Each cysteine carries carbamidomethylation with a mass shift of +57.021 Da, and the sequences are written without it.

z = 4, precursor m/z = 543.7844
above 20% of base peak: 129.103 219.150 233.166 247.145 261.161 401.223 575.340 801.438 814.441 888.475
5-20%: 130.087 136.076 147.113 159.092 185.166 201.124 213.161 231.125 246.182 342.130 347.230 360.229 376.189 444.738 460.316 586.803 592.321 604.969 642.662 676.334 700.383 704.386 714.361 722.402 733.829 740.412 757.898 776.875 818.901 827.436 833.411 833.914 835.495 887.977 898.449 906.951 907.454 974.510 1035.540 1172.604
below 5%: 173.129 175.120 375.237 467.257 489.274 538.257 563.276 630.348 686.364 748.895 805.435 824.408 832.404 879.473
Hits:
1. FVIFLDVKHFSPEDLTVK with a calcium ion in place of two protons (+37.947 Da) (unlocalised) (90%)
Protein's organism: Homo sapiens
Identified fragments: 147.113 (y1), 246.182 (y2), 347.230 (y3), 460.316 (y4), 575.340 (y5), 704.386 (y6), 801.438 (y7), 401.223 (y7++), 888.475 (y8), 444.738 (y8++), 1035.540 (y9), 1172.604 (y10), 586.803 (y10++), 700.383 (y12++), 467.257 (y12+++), 776.875 (y13++), 833.411 (y14++), 906.951 (y15++), 604.969 (y15+++), 642.662 (y16+++), 247.145 (b2), 360.229 (b3), 129.103 (y1-H2O), 130.087 (y1-NH3), 824.408 (y14-H2O++), 219.150 (a2), 173.129 (int TV-CO), 185.166 (int VI-CO), 201.124 (int TV), 213.161 (int VI), 233.166 (int IF-CO), 261.161 (int IF), 342.130 (int PED), 833.914 (y14++ isotope), 907.454 (y15++ isotope)

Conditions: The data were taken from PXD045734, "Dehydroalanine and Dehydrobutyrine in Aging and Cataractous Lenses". The sample was obtained from Homo sapiens. Conditions of this sample: material: lens fiber cells; extract: urea-insoluble fraction; lens region: inner nucleus. Proteolytic enzyme: trypsin. Instrument = Q Exactive; fragmentation = HCD.